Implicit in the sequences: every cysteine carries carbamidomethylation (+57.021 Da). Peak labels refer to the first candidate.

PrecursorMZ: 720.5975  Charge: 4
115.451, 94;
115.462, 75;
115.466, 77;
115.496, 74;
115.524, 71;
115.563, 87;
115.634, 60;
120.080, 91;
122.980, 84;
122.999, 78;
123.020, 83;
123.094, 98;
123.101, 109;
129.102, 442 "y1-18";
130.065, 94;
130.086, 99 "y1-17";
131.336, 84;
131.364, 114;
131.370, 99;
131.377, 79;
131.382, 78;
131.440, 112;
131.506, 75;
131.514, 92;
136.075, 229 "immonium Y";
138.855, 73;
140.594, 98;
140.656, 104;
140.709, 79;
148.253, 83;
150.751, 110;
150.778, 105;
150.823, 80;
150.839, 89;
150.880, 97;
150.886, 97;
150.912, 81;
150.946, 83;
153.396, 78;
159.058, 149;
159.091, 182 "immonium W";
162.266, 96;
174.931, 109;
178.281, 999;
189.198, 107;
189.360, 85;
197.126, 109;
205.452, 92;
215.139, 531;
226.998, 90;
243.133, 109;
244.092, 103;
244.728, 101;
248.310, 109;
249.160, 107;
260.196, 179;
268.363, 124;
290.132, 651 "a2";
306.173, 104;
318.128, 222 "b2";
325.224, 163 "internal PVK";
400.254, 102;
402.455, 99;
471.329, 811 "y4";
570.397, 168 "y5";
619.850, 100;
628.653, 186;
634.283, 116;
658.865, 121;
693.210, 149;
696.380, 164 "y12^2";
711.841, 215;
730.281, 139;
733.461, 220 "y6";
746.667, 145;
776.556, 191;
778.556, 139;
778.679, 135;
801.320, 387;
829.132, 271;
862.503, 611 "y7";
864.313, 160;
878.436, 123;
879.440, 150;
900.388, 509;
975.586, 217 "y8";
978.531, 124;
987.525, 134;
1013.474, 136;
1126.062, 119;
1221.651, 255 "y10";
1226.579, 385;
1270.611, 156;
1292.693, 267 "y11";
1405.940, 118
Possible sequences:
* MWSYKEQMCLMVADMLEYVPVKK (highly likely)
Precursor error: +0.3 ppm
Matched intensity: 30%
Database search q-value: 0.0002
From protein: Nuclear pore complex protein Nup160 (NUP160, Q12769)
Protein positions: 310-332
Species: Homo sapiens
Measured neutral mass: 2878.361 Da
Order taken from the database: M1-W2, S3-M11, D14-M15, P20-K23

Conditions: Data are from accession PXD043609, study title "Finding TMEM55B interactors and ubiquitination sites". Source organism: Homo sapiens. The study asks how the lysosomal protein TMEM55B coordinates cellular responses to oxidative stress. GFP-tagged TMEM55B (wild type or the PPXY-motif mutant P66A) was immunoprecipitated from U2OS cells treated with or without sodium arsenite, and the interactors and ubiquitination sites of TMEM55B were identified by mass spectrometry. Sample conditions: strain: U2OS; material: cells; genotype: overexpression of TMEM55B-GFP; extract: GFP immunoprecipitation, gel bands. enzyme=trypsin. How were the spectra acquired? On Orbitrap Fusion Lumos, using HCD.